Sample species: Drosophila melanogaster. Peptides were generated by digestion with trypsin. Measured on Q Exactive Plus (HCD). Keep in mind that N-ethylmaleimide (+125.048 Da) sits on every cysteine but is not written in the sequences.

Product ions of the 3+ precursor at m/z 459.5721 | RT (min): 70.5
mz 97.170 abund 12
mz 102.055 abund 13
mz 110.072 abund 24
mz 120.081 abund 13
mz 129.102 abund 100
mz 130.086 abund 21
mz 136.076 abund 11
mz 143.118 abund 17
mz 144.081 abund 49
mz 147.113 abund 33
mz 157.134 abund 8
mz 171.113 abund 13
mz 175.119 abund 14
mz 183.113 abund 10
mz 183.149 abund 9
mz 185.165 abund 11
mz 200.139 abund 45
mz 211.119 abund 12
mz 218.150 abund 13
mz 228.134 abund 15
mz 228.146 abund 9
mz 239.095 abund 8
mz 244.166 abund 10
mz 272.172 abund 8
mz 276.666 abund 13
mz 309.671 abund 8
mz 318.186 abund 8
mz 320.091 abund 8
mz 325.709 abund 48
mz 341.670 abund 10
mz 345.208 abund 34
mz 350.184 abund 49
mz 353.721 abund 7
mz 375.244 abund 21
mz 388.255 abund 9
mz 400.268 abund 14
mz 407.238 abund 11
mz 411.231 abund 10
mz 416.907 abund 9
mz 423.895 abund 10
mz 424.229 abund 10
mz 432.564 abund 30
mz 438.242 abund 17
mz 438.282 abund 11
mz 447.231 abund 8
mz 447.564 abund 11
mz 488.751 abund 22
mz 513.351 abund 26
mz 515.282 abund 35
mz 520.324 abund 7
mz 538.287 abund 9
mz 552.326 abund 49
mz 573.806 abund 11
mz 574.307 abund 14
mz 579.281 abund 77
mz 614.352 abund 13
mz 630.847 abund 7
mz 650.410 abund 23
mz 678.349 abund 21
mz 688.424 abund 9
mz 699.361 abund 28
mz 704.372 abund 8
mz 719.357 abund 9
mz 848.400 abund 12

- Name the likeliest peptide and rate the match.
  {"ARPLNM(+15.99)VGDM(+15.99)LK": "99%"}

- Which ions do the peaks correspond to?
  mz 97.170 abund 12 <none>
mz 102.055 abund 13 <none>
mz 110.072 abund 24 <none>
mz 120.081 abund 13 <none>
mz 129.102 abund 100 <y1-H2O+>
mz 130.086 abund 21 <y1-NH3+>
mz 136.076 abund 11 <none>
mz 143.118 abund 17 <none>
mz 144.081 abund 49 <none>
mz 147.113 abund 33 <y1+>
mz 157.134 abund 8 <none>
mz 171.113 abund 13 <none>
mz 175.119 abund 14 <none>
mz 183.113 abund 10 <none>
mz 183.149 abund 9 <none>
mz 185.165 abund 11 <none>
mz 200.139 abund 45 <none>
mz 211.119 abund 12 <b2-NH3+>
mz 218.150 abund 13 <none>
mz 228.134 abund 15 <none>
mz 228.146 abund 9 <b2+>
mz 239.095 abund 8 <none>
mz 244.166 abund 10 <none>
mz 272.172 abund 8 <none>
mz 276.666 abund 13 <b5++>
mz 309.671 abund 8 <none>
mz 318.186 abund 8 <none>
mz 320.091 abund 8 <internal GDM(+15.99)>
mz 325.709 abund 48 <none>
mz 341.670 abund 10 <b6-NH3++>
mz 345.208 abund 34 <none>
mz 350.184 abund 49 <b6++>
mz 353.721 abund 7 <none>
mz 375.244 abund 21 <none>
mz 388.255 abund 9 <none>
mz 400.268 abund 14 <none>
mz 407.238 abund 11 <none>
mz 411.231 abund 10 <none>
mz 416.907 abund 9 <none>
mz 423.895 abund 10 <none>
mz 424.229 abund 10 <none>
mz 432.564 abund 30 <none>
mz 438.242 abund 17 <precursor-CH4SO+++>
mz 438.282 abund 11 <b4+>
mz 447.231 abund 8 <none>
mz 447.564 abund 11 <none>
mz 488.751 abund 22 <none>
mz 513.351 abund 26 <none>
mz 515.282 abund 35 <y5-CH4SO+>
mz 520.324 abund 7 <none>
mz 538.287 abund 9 <none>
mz 552.326 abund 49 <b5+>
mz 573.806 abund 11 <none>
mz 574.307 abund 14 <none>
mz 579.281 abund 77 <y5+>
mz 614.352 abund 13 <y6-CH4SO+>
mz 630.847 abund 7 <none>
mz 650.410 abund 23 <none>
mz 678.349 abund 21 <y6+>
mz 688.424 abund 9 <none>
mz 699.361 abund 28 <b6+>
mz 704.372 abund 8 <none>
mz 719.357 abund 9 <none>
mz 848.400 abund 12 <none>

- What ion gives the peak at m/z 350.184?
  Assignment for m/z 350.184: b6++, i.e. the first 6 residues (ARPLNM), charge 2+.

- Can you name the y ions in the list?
  y1, y5 and y6.

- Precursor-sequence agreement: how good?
  From the calculated m/z, 459.5723, an error of -0.5 ppm follows.